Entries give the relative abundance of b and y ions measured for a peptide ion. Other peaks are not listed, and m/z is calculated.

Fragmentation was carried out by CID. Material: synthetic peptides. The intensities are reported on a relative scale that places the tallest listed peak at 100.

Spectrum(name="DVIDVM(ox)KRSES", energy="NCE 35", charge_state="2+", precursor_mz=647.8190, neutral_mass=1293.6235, ms2=[(215.103,23,"b2"),(328.187,15,"b3"),(426.716,31,"y7²⁺"),(443.214,54,"b4"),(478.226,31,"y4"),(484.229,46,"y8²⁺"),(487.260,15,"b8²⁺"),(530.776,23,"b9²⁺"),(540.771,100,"y9²⁺"),(542.282,38,"b5"),(590.306,77,"y10²⁺"),(595.298,31,"b10²⁺"),(606.321,54,"y5"),(689.317,23,"b6"),(753.356,31,"y6"),(852.424,38,"y7"),(967.451,46,"y8"),(1080.535,15,"y9")])

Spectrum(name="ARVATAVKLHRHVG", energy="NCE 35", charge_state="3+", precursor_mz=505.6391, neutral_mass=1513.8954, ms2=[(175.108,11,"y2"),(228.146,5,"b2"),(303.167,24,"y5²⁺"),(312.167,13,"y3"),(359.709,58,"y6²⁺"),(399.253,3,"b8²⁺"),(423.756,37,"y7²⁺"),(455.795,39,"b9²⁺"),(468.268,42,"y4"),(473.291,53,"y8²⁺"),(499.299,26,"b5"),(524.325,34,"b10²⁺"),(570.336,37,"b6"),(594.852,13,"y11²⁺"),(602.375,34,"b11²⁺"),(605.327,100,"y5"),(644.386,26,"y12²⁺"),(669.404,76,"b7"),(670.905,53,"b12²⁺"),(718.411,66,"y6"),(720.439,5,"b13²⁺"),(722.436,3,"y13²⁺"),(797.499,34,"b8"),(846.506,13,"y7"),(910.583,5,"b9")])

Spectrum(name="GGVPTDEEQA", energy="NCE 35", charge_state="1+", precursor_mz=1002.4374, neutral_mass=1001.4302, ms2=[(527.246,1,"b6"),(591.226,1,"y5"),(656.289,6,"b7"),(785.331,15,"b8"),(789.326,100,"y7"),(888.395,5,"y8"),(913.390,28,"b9")])

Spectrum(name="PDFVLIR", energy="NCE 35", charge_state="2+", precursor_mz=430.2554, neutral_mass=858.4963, ms2=[(175.119,7,"y1"),(213.087,43,"b2"),(288.203,12,"y2"),(360.155,28,"b3"),(401.287,53,"y3"),(459.224,11,"b4"),(500.355,39,"y4"),(572.308,7,"b5"),(647.424,100,"y5"),(685.392,4,"b6"),(762.451,36,"y6")])

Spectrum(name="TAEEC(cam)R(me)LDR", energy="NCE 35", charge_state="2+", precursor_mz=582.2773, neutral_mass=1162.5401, ms2=[(173.092,3,"b2"),(175.119,23,"y1"),(290.146,6,"y2"),(302.135,3,"b3"),(367.192,47,"y5²⁺"),(403.230,10,"y3"),(431.177,2,"b4"),(431.714,41,"y6²⁺"),(495.221,2,"b8²⁺"),(496.235,8,"y7²⁺"),(531.753,6,"y8²⁺"),(573.347,60,"y4"),(733.377,2,"y5"),(761.325,5,"b6"),(862.420,1,"y6"),(874.409,4,"b7"),(989.436,100,"b8"),(991.463,1,"y7")])

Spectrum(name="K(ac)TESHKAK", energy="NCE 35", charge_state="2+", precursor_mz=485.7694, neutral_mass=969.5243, ms2=[(147.113,19,"y1"),(218.150,34,"y2"),(272.160,47,"b2"),(285.672,21,"y5²⁺"),(346.245,57,"y3"),(377.198,16,"b6²⁺"),(401.203,22,"b3"),(570.336,42,"y5"),(625.294,55,"b5"),(699.378,100,"y6"),(753.389,93,"b6"),(800.426,49,"y7"),(824.426,77,"b7")])

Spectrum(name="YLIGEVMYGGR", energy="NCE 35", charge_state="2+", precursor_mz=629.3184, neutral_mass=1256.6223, ms2=[(232.140,2,"y2"),(277.155,38,"b2"),(289.162,12,"y3"),(390.239,10,"b3"),(447.260,4,"b4"),(452.225,28,"y4"),(491.245,42,"y9²⁺"),(547.787,3,"y10²⁺"),(576.303,16,"b5"),(583.266,42,"y5"),(675.371,18,"b6"),(682.334,42,"y6"),(806.412,14,"b7"),(811.377,16,"y7"),(868.398,100,"y8"),(969.475,11,"b8"),(981.482,89,"y9"),(1026.496,3,"b9"),(1083.518,1,"b10"),(1094.566,1,"y10")])

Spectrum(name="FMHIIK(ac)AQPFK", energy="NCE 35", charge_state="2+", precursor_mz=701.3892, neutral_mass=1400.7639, ms2=[(294.181,2,"y2"),(391.234,24,"y3"),(416.175,32,"b3"),(519.293,7,"y4"),(529.259,22,"b4"),(554.802,1,"b9²⁺"),(562.335,100,"y9²⁺"),(590.330,16,"y5"),(628.336,8,"b10²⁺"),(642.343,15,"b5"),(760.435,31,"y6"),(812.449,16,"b6"),(873.519,72,"y7"),(883.486,19,"b7"),(986.603,40,"y8"),(1011.544,33,"b8"),(1108.597,1,"b9"),(1123.662,10,"y9"),(1255.666,6,"b10")])

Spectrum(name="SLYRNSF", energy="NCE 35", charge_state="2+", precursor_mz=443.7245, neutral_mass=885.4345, ms2=[(166.086,14,"y1"),(201.123,31,"b2"),(253.118,4,"y2"),(343.666,6,"y5²⁺"),(361.185,10,"b6²⁺"),(364.187,4,"b3"),(367.161,1,"y3"),(400.208,5,"y6²⁺"),(520.288,6,"b4"),(523.262,10,"y4"),(634.331,5,"b5"),(686.326,100,"y5"),(721.363,20,"b6")])

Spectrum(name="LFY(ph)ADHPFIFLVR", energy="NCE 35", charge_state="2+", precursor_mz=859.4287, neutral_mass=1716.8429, ms2=[(261.160,1,"b2"),(387.271,6,"y3"),(504.189,11,"b3"),(514.806,5,"y8²⁺"),(534.340,17,"y4"),(575.227,5,"b4"),(592.762,4,"b9²⁺"),(607.838,2,"y10²⁺"),(647.424,15,"y5"),(690.253,16,"b5"),(729.352,28,"y11²⁺"),(772.373,7,"b12²⁺"),(794.492,17,"y6"),(802.887,37,"y12²⁺"),(827.312,100,"b6"),(891.545,96,"y7"),(924.365,4,"b7"),(1028.604,41,"y8"),(1071.434,8,"b8"),(1143.631,14,"y9"),(1184.518,11,"b9"),(1214.668,15,"y10"),(1331.586,10,"b10"),(1444.670,6,"b11"),(1457.698,8,"y11"),(1543.739,8,"b12")])